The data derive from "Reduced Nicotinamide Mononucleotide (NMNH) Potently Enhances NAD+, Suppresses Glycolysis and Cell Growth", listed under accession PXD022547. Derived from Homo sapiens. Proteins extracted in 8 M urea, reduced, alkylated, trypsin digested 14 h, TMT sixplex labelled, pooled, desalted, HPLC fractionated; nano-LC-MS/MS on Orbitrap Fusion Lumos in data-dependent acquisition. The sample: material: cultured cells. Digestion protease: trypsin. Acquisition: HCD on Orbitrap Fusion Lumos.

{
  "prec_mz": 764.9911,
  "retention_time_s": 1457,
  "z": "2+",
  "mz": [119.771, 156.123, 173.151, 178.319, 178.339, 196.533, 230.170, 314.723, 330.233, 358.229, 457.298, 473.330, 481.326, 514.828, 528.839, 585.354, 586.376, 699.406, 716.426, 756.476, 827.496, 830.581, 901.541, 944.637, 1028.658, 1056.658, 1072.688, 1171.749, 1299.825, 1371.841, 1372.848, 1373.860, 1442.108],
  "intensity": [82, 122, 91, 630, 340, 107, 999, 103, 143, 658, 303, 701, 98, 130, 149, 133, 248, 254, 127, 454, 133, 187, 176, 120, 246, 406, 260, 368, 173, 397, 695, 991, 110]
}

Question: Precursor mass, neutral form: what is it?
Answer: Computed: 1527.968 Da. Method: (m/z − 1.00728) × 2.

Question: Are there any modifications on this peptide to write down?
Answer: Yes. The peptide carries the following: a TMT 6/10/11-plex tag on the N-terminus, a TMT 6/10/11-plex tag on K5 and a TMT 6/10/11-plex tag on K7.

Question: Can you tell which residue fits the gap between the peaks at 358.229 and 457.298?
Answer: Between the peaks lies a gap of 99.069, matching valine (V), for which the residue mass is 99.068.

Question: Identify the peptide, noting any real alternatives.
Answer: (tmt)-QVQNK(tmt)PK(tmt)
Chance of being right: 99%

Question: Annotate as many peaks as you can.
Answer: y2 = 473.33; y3 = 830.58; y4 = 944.64; y5 = 1072.69; y6 = 1171.75; y6++ = 586.38; b1 = 358.23; b2 = 457.30; b3 = 585.35; b4 = 699.41; b5 = 1056.66; b5++ = 528.84; a1 = 330.23; a5 = 1028.66; precursor-NH3++ = 756.48; intact tag = 230.17

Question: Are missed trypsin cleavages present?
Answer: No, none.

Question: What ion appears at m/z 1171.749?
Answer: m/z 1171.749 is identified as y6, representing the last 6 residues (VQNKPK), charge 1+.

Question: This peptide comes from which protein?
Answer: Cell division cycle protein 27 homolog (CDC27, P30260), residues 257 to 263.